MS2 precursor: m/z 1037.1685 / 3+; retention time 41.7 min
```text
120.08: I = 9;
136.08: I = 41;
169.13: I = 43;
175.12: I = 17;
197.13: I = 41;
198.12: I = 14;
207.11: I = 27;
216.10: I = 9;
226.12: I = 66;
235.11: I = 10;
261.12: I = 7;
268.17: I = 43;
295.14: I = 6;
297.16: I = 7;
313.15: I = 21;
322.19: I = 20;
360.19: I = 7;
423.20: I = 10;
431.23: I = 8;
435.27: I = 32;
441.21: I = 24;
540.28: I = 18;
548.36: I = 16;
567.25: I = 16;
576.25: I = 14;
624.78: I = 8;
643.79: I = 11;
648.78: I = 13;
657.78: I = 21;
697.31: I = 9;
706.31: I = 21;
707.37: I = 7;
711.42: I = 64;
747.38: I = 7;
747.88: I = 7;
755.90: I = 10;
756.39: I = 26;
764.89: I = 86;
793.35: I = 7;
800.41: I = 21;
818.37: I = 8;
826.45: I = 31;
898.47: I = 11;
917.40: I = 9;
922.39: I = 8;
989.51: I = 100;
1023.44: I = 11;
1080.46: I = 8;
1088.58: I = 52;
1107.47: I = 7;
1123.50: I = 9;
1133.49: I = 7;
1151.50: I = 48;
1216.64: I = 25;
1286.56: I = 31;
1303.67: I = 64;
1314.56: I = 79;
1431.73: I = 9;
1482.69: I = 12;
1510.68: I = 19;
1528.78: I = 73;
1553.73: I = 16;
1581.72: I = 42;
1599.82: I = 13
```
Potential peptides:
1. SFGTEDRETQYPVAPQSQVYDYILFR | 99%
Modified residues: none | Calculated mass: 3108.4829 Da | Intensity explained: 93% | Measured neutral mass: 3108.484 Da
Labelled peaks: y_7 (989.51); y_12++ (764.89); b_11 (1314.56); y_12 (1528.78); int. PQ (226.12); y_10 (1303.67); y_5 (711.42); y_8 (1088.58); b_10 (1151.50); int. PVA (268.17); int. PV-CO (169.13); b_14 (1581.72); int. PV (197.13); imm Y (136.08); y_3 (435.27); y_6 (826.45); a_11 (1286.56); a_2 (207.11); y_9 (1216.64); int. PQSQ (441.21); y_13++ (800.41); b_12++ (706.31); int. PQS (313.15); b_11++ (657.78); y_2 (322.19); b_13 (1510.68); int. PQSQV (540.28); y_1 (175.12); a_14 (1553.73); y_4 (548.36); b_10-H2O++ (567.25); b_10++ (576.25); int. PQ-CO (198.12); b_11-H2O++ (648.78); y_13 (1599.82); a_13 (1482.69); b_9 (1023.44); y_15++ (898.47); b_2 (235.11); a_10 (1123.50); int. QS (216.10); y_11 (1431.73); b_12-H2O++ (697.31); imm F (120.08); int. YPVA (431.23); b_8 (922.39); int. YP (261.12); b_7 (793.35); y_11-H2O++ (707.37); b_10-H2O (1133.49); int. APQ (297.16); int. YPV (360.19); int. PQS-H2O (295.14)

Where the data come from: Peptides were generated by digestion with trypsin. Acquisition instrument: Orbitrap Fusion.